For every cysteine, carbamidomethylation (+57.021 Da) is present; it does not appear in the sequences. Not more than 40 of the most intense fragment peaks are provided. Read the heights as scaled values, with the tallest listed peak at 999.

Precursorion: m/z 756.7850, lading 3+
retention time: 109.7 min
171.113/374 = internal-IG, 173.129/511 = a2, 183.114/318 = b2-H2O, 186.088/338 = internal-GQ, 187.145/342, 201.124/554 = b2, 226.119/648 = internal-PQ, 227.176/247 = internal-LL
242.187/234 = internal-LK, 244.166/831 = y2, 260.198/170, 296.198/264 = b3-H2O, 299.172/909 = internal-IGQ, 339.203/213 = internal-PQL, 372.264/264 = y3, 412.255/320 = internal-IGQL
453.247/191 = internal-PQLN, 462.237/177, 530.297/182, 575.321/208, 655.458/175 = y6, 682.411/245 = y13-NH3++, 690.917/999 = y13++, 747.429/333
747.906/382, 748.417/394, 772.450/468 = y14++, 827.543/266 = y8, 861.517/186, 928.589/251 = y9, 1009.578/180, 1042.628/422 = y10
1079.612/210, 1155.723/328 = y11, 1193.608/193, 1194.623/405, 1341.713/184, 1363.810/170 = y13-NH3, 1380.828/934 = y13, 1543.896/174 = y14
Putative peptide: VTIGQLLYPQLNTATAVLKPK
Assignment confidence: secure, 99%
Mods: none
Calculated monoisotopic mass: 2267.3253 Da
Intensity explained: 75%
Measured neutral mass: 2267.333 Da
Residues the ladder does not order: V1-T2, I3-L7, P9-Q10, A14-T15, A16-L18, P20-K21

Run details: Sample: Bombyx mori. Enzyme used for proteolysis: trypsin. MS/MS on Orbitrap Exploris 480, fragmentation by HCD.